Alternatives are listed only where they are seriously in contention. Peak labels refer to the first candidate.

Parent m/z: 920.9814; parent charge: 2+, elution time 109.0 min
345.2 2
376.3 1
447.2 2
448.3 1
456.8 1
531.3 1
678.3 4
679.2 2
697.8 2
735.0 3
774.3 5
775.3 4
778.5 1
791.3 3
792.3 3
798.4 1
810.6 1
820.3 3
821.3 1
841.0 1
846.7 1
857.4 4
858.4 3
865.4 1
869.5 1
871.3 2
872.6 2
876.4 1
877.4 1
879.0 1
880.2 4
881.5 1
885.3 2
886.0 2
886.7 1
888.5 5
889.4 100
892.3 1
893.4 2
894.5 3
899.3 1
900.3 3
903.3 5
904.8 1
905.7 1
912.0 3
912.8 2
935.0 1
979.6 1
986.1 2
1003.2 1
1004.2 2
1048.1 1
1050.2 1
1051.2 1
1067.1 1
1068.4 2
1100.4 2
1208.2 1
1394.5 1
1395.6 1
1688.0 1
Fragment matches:
774.3 y5
678.3 b3
791.3 b4
912.0 prec-18^2+
679.2 b3 isotope
Proposed peptide: [TMT6plex]-DWFIEM[Oxidation]PTEAK[TMT6plex], probability 90%
Modified residues: a TMT 6/10/11-plex tag on the N-terminus, oxidation on M6 and a TMT 6/10/11-plex tag on K11; Calculated mass: 1839.9483 Da; Error: -0.0 ppm; Matched intensity: 7%; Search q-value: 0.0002; Protein's organism: Homo sapiens; Measured neutral mass: 1839.948 Da

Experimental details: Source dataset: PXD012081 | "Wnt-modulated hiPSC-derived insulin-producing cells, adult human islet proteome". The material is from Homo sapiens. The sample: run type: fraction series; material: hiPSC-derived pancreatic endocrine cells and adult pancreatic islets (mixed in TMT pool); extract: basic pH reversed-phase peptide fraction. enzyme=trypsin. Instrument used: Orbitrap Fusion. Fragmentation used: CID. Low-resolution MS/MS; allow 0.5 m/z on fragment masses.